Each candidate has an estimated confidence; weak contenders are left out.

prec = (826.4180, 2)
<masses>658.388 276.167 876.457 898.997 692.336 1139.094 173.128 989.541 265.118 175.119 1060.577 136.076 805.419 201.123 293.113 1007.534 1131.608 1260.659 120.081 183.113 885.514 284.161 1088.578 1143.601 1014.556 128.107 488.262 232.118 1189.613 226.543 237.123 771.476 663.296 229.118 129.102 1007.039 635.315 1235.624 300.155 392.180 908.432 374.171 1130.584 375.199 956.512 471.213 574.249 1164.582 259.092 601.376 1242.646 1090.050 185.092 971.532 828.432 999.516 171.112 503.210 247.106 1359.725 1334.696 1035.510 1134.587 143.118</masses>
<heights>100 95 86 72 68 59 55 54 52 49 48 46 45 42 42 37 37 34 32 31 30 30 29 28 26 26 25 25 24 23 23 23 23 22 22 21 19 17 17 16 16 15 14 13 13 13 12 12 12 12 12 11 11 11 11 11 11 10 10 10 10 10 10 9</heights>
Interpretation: EYVEAAIALGFPDTR (confidence 99%)
PTMs: none; Precursor error: -2.4 ppm; Bond coverage: 12 of 14; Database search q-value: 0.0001; Source protein: ABC-type dipeptide/oligopeptide/nickel transport system, permease component (Ferpe_1839, H9UEE7); Protein's organism: Fervidobacterium pennivorans
Fragment ions:
  175.119 y(1)
  276.167 y(2)
  635.315 y(5)
  692.336 y(6)
  805.419 y(7)
  876.457 y(8)
  989.541 y(9)
  1060.577 y(10)
  1131.608 y(11)
  1260.659 y(12)
  1359.725 y(13)
  293.113 b(2)
  392.180 b(3)
  663.296 b(6)
  1164.582 b(11)
  971.532 y(9)-H2O
  1242.646 y(12)-H2O
  374.171 b(3)-H2O
  503.210 b(4)-H2O
  574.249 b(5)-H2O
  999.516 b(10)-H2O
  265.118 a(2)
  143.118 int. LG-CO
  171.112 int. LG
  229.118 int. VE
  300.155 int. VEA
  120.081 immonium F
  136.076 immonium Y
Another precursor seems to contribute: VTTYTDVRVEAVEENLGILAER (3+, m/z 826.43): b(2) 201.123, y(3) 375.199, y(6) 658.388, y(7) 771.476, y(8) 885.514, y(9) 1014.556, y(10) 1143.601, b(11) 1235.624, b(12) 1334.696

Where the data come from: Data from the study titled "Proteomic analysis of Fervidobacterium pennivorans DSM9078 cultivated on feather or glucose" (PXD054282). Sample source (organism): Fervidobacterium pennivorans DSM 9078. Experimental condition: strain: DSM 9078; genome: CP003260. Protease used: trypsin. Spectrometer: Orbitrap Exploris 480.